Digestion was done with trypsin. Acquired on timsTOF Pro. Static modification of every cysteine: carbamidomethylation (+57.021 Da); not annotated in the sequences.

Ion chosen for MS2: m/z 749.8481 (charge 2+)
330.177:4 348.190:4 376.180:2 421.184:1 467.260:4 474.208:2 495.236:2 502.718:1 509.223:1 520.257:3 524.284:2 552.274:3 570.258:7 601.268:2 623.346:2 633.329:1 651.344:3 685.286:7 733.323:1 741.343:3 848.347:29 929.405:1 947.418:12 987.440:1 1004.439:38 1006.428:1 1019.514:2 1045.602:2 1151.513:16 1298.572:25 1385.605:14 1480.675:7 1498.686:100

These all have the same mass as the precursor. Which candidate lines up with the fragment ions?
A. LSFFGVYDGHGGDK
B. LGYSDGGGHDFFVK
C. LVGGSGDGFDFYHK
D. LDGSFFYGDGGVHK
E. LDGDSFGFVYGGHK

Answer: A

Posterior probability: 99%
What each peak is:
y4	376.180
y6	570.258
y7	685.286
y8	848.347
y9	947.418
y9++	474.208
y10	1004.439
y10++	502.718
y11	1151.513
y12	1298.572
y13	1385.605
b3	348.190
b5	552.274
b6	651.344
y5-H2O	495.236
y9-H2O	929.405
b3-H2O	330.177
b6-H2O	633.329
a5	524.284
prec-NH3++	741.343
prec	1498.686